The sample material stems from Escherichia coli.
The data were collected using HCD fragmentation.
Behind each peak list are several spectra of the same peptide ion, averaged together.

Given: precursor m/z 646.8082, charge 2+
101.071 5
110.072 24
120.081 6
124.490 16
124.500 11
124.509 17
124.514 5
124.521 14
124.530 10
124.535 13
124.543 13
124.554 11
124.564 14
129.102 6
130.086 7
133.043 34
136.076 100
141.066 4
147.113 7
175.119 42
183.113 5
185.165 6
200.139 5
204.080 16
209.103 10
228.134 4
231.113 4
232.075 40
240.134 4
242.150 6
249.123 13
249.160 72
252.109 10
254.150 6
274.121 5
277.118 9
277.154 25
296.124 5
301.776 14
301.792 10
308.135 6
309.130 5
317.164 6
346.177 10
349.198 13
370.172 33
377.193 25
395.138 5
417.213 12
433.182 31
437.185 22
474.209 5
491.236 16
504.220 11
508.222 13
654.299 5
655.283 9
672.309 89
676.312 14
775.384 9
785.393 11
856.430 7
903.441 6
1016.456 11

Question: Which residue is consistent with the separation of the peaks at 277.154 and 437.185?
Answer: With a residue mass of 160.031, cysteine (C) with carbamidomethylation matches the gap of 160.031.

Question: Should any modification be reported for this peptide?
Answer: Yes, it carries carbamidomethylation on C3.

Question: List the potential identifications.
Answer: YLC[Carbamidomethyl]AIPAAHNY
ID confidence: near certain

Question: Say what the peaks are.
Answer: imm Y at 136.076; y6 at 672.309; a2 at 249.160; int C[Carbamidomethyl]A at 232.075; imm C(cam) at 133.043; y3 at 433.182; int PAAH at 377.193; b2 at 277.154; imm H at 110.072; b3 at 437.185; int C[Carbamidomethyl]A-CO at 204.080; int PAAHN at 491.236; b4 at 508.222; y4 at 504.220; y7 at 785.393; y9 at 1016.456; int HN at 252.109; int AH at 209.103; y6-NH3 at 655.283; y8 at 856.430; int LC[Carbamidomethyl] at 274.121; y2 at 296.124; int PAA at 240.134

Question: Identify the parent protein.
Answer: Enterobactin synthase component E (entE, P10378), residues 226 to 236.

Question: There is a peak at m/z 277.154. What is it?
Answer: Assignment for m/z 277.154: b2, i.e. the first 2 residues (YL), charge 1+.

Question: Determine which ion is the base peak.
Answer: m/z 136.076 is due to imm Y, that is, the immonium ion of tyrosine.

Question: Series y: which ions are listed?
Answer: y2, y3, y4, y6, y7, y8 and y9.